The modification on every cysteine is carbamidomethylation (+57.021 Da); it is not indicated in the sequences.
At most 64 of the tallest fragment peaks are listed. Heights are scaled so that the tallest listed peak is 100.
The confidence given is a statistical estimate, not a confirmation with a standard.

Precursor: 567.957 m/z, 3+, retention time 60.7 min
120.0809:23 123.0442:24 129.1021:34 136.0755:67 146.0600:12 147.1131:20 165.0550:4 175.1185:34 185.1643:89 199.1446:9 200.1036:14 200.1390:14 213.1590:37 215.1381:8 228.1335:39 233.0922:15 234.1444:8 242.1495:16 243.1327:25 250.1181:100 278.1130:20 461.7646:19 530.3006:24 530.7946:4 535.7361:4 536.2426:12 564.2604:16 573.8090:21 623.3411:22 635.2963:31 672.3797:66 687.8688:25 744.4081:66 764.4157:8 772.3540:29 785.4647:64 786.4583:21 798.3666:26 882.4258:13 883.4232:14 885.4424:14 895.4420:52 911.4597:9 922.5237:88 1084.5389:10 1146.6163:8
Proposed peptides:
1. NYINLAQIHASENSK (99%)
Theoretical neutral mass: 1700.8482 Da
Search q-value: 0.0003
Taxon: Arabidopsis thaliana
Neutral mass: 1700.849 Da
Fragment annotation:
y1-18	129.1021
immonium Y	136.0755
y1	147.1131
y2	234.1444
a2	250.1181
b2	278.1130
y5	564.2604
y6	635.2963
y7	772.3540
y8	885.4424
y10	1084.5389
Probably mixed in: LVLEVSHHLGQNVVR (3+), giving y1 175.1185, b2 213.1590, y6 672.3797, y7 785.4647, y8 922.5237, y10 1146.6163

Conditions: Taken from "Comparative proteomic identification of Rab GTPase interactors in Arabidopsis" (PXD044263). Organism: Arabidopsis thaliana. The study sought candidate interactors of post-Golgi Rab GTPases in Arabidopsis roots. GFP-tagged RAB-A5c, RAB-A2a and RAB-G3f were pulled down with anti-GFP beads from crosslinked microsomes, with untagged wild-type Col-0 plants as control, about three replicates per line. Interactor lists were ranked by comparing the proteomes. Recorded for this sample: strain: Col-0; material: roots; treatment: naphthyl acetic acid; dose: 5 µM; time: 3 days after treatment (17 days growth); medium: 0.3x Murashige and Skoog, 1% sucrose, liquid; extract: anti-GFP co-immunoprecipitation of crosslinked microsomes. Proteolysis was carried out with trypsin. Recorded on Q Exactive.